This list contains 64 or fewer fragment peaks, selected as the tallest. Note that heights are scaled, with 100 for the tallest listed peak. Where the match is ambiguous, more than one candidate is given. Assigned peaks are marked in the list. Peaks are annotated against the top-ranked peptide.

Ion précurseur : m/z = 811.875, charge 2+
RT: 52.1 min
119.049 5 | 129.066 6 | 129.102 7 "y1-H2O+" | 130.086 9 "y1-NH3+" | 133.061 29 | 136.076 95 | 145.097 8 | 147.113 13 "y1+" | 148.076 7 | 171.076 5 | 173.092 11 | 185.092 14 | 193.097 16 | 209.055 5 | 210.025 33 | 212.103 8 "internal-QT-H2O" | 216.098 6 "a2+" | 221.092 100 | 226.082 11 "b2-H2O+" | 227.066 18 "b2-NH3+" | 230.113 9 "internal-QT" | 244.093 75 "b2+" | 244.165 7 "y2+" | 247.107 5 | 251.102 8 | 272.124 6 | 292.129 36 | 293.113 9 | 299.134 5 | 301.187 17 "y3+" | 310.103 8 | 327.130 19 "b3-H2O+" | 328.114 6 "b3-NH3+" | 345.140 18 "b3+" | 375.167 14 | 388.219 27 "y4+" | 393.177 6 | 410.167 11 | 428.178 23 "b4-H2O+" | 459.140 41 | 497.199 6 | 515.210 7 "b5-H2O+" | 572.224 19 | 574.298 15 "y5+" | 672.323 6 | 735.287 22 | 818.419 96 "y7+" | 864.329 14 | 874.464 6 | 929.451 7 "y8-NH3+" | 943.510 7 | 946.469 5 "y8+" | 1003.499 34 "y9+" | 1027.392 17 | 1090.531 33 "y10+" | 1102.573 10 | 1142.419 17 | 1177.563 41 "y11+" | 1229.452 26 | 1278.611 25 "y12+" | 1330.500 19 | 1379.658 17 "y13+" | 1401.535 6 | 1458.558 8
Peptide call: DQTTSSGQPFWSGPK (prob. 99%)
Formula: C71H103N19O25; Explained intensity: 45%; Bond coverage: 12 of 14; Species: Porites lobata; Order not fixed by the main ion series: D1-Q2, P9-F10

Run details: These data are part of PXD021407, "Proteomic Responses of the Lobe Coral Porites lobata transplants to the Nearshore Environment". Sample source (organism): Porites lobata. Experimental condition: material: coral fragment; extract: host S9 post-mitochondrial protein fraction, tryptic digest. Digest: trypsin. Measured on Q Exactive (HCD).